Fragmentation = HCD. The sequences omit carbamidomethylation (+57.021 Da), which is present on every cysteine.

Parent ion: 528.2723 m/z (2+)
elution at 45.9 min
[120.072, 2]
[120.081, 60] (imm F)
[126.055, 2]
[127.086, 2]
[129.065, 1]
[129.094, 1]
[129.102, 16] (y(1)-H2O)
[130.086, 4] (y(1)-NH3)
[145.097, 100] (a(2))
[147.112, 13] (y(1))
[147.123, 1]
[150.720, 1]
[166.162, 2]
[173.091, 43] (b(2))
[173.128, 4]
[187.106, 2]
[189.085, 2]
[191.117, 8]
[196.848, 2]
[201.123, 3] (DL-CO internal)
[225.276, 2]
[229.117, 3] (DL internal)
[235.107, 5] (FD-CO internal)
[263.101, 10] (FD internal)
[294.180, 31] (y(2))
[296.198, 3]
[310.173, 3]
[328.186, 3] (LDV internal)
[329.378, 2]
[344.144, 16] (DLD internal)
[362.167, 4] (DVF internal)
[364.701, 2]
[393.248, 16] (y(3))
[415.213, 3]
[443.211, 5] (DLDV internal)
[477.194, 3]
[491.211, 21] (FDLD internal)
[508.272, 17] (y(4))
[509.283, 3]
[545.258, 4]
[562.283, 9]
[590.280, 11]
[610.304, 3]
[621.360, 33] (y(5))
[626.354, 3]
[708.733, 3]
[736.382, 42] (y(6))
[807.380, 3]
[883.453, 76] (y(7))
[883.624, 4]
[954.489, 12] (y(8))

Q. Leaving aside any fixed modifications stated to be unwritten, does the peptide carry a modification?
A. No, none to report.

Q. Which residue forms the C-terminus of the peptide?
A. Lysine, i.e. K.

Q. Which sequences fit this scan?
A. TAFDLDVFK [99%]

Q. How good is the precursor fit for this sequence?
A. The calculated m/z is 528.2740, so the error is -3.3 ppm.

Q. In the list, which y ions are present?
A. y1, y2, y3, y4, y5, y6, y7 and y8.